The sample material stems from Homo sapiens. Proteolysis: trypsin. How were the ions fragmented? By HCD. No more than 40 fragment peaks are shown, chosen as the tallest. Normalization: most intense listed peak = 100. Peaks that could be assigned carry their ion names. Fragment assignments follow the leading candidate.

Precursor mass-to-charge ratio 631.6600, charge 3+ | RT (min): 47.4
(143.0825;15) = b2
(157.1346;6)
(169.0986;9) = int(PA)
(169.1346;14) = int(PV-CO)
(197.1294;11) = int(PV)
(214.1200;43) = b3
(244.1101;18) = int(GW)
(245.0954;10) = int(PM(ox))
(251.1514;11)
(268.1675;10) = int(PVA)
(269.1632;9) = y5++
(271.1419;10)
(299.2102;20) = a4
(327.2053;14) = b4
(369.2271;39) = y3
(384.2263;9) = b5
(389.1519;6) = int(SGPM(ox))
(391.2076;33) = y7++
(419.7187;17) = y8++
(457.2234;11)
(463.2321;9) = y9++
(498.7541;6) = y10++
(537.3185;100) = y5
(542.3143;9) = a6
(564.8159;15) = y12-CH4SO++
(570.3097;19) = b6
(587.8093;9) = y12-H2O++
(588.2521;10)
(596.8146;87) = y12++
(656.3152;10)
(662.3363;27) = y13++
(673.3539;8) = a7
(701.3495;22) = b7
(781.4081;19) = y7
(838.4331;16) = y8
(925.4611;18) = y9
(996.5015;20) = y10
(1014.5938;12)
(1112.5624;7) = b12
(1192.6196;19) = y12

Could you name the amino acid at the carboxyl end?
Arginine (R).

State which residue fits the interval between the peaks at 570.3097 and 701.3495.
The residue mass of methionine (M) is 131.0405, which matches the gap of 131.0398.

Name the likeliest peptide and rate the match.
{"AAAIGWMPVASGPM(ox)PAPPR": "99%"}

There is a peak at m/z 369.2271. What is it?
The annotation at m/z 369.2271 is y3, which stands for the last 3 residues (PPR), charge 1+.

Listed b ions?
b2, b3, b4, b5, b6, b7 and b12.